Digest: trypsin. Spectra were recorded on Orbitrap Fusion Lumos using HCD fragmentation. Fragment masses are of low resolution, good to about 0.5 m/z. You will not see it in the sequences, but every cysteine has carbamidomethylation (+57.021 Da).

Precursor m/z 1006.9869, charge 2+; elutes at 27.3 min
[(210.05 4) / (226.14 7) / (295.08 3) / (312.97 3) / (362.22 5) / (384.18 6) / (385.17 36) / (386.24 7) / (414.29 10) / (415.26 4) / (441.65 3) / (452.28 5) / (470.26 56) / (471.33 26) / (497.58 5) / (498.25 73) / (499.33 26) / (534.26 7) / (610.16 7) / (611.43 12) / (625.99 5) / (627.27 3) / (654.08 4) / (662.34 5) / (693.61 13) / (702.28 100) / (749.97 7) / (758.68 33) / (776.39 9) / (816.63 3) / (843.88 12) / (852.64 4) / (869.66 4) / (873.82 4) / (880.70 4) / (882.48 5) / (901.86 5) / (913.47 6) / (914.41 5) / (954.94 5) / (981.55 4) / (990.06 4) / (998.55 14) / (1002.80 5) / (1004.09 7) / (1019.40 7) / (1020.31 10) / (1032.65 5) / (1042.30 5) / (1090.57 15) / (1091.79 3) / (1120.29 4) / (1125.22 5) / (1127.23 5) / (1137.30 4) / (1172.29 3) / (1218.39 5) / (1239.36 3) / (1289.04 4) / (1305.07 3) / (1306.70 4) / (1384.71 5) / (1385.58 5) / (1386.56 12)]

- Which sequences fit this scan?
  [-17.0265]-QTDGIIPSQAGWNKGDSQK (0.99)

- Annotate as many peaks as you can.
    362.22 y3
  385.17 b4
  386.24 b4 isotope
  470.26 a5
  498.25 b5
  499.33 b5 isotope
  534.26 y5
  611.43 b6
  662.34 y6
  702.28 y13 2+
  758.68 y14 2+
  776.39 y7
  843.88 y16 2+
  1090.57 y10
  1384.71 y13-H2O
  1385.58 y13-NH3

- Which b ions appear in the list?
  b4, b5 and b6.

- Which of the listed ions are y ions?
  y3, y5, y6, y7, y10, y13, y14 and y16.